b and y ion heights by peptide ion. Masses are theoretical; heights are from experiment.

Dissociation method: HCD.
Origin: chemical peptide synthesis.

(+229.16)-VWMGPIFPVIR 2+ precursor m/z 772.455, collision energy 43
175.119 60 y1
288.203 9 y2
329.239 100 b1
484.324 22 y4
515.318 35 b2
631.393 8 y5
646.358 15 b3
703.380 37 b4
744.477 1 y6
800.433 3 b5
841.529 8 y7
898.551 17 y8
913.517 16 b6
1029.591 12 y9
1060.585 7 b7
1215.671 17 y10
1369.790 1 b10

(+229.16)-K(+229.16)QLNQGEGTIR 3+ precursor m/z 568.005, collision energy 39
175.119 100 y1
294.218 26 b1²⁺
358.247 60 b2²⁺
414.789 37 b3²⁺
446.272 48 y4
471.810 54 b4²⁺
535.840 37 b5²⁺
564.351 30 b6²⁺
575.315 9 y5
587.428 7 b1
628.872 60 b7²⁺
632.336 31 y6
657.383 56 b8²⁺
707.906 67 b9²⁺
760.395 19 y7
764.448 33 b10²⁺
874.438 30 y8
987.522 11 y9
1115.580 16 y10

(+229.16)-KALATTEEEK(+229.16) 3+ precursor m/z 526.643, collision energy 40
307.215 4 b4²⁺
376.276 100 y1
429.302 86 b2
505.318 63 y2
542.386 80 b3
613.423 48 b4
634.361 65 y3
714.471 7 b5
763.404 30 y4
864.451 14 y5
965.499 5 y6

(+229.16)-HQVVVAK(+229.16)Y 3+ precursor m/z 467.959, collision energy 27
182.081 6 y1
248.147 50 b2²⁺
297.682 85 b3²⁺
347.216 60 b4²⁺
355.226 2 y4²⁺
367.229 17 b1
396.750 10 b5²⁺
432.269 3 b6²⁺
495.288 36 b2
539.339 45 y2
594.356 48 b3
610.376 90 y3
610.898 1 b7²⁺
693.424 31 b4
709.445 100 y4
792.493 4 b5
808.513 32 y5
907.581 3 y6

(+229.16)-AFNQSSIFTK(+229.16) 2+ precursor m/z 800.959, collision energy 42
301.207 100 b1
376.276 44 y1
448.276 30 b2
477.323 28 y2
562.319 26 b3
624.392 23 y3
690.377 15 b4
737.476 6 y4
777.409 14 b5
824.508 6 y5
864.441 19 b6
911.540 6 y6
977.525 6 b7
1039.599 1 y7
1124.594 3 b8
1153.641 1 y8

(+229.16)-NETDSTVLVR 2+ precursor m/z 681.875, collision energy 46
175.119 99 y1
344.213 25 b1
387.271 14 y3
473.256 36 b2
486.340 10 y4
574.303 22 b3
674.420 74 y6
689.330 100 b4
776.362 48 b5
877.410 69 b6
890.494 12 y8
976.478 21 b7